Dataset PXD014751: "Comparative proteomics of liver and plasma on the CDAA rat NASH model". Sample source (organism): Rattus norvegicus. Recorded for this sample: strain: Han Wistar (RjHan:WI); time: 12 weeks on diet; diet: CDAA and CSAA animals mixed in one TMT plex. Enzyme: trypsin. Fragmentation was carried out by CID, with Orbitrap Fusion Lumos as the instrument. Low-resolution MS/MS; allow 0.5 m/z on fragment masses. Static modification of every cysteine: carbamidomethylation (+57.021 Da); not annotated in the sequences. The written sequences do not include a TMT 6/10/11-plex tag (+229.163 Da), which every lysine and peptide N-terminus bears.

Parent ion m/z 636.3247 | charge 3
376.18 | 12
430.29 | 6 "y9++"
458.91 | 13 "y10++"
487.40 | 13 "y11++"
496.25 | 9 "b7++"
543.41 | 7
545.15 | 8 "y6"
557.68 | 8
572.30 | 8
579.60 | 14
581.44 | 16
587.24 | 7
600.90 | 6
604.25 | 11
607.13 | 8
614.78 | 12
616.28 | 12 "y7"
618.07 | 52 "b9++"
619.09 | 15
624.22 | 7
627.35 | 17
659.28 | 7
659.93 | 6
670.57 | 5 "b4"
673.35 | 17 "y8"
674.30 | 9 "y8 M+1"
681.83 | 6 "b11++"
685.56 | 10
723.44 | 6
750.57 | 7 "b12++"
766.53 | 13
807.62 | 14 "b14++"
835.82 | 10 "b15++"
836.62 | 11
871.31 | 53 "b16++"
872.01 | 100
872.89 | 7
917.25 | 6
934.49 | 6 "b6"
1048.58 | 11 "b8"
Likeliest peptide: IIVDTYGGWGAHGGGAF
Posterior probability: 99%
Modifications: only the fixed ones; Formula: C86[13C]4H128N21[15N]O24; Error: -2.8 ppm; Explained intensity: 45%; Bond coverage: 11 of 16; Neutral mass: 1905.952 Da; Specificity: one end was not made by the enzyme; Residues the ladder does not order: I1-D4, T5-Y6